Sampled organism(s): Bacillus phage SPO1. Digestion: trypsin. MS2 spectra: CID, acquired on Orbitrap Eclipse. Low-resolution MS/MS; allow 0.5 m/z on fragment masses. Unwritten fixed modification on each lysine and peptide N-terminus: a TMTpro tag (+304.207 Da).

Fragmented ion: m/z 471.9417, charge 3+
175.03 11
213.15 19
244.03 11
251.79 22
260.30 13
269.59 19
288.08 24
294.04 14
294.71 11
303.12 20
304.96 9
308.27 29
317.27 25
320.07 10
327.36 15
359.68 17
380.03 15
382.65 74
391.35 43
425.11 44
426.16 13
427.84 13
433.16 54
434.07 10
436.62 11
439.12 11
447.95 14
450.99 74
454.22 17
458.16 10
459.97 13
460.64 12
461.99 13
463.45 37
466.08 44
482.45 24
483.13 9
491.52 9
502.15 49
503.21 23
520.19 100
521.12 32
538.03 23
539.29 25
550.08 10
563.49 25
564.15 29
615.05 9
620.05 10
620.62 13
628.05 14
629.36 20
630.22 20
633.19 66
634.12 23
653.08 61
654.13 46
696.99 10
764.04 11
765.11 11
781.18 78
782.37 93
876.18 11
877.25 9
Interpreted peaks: y1 +R = 175.03 | y2 +I = 288.08 | y3 +H = 425.11 | y3(2+) = 213.15 | y4(2+) +I = 269.59 | y5 +D = 653.08 | y6 +Q = 781.18 | y6(2+) = 391.35 | b1 +Q = 433.16 | b2 +S = 520.19 | b3 +I = 633.19 | b7(2+) = 564.15 | b2-H2O = 502.15 | p-H2O(3+) = 466.08 | y3 isotope = 426.16 | b1 isotope = 434.07 | b2 isotope = 521.12 | b3 isotope = 634.12
Putative peptide: QSIQDIHIR (prob. 99%)
Formula: C55[13C]7H105N17[15N]2O18
Matched intensity: 43%
Backbone bonds with an ion: 8 of 8
Observed mass: 1412.803 Da
Order not shown by the fragments: none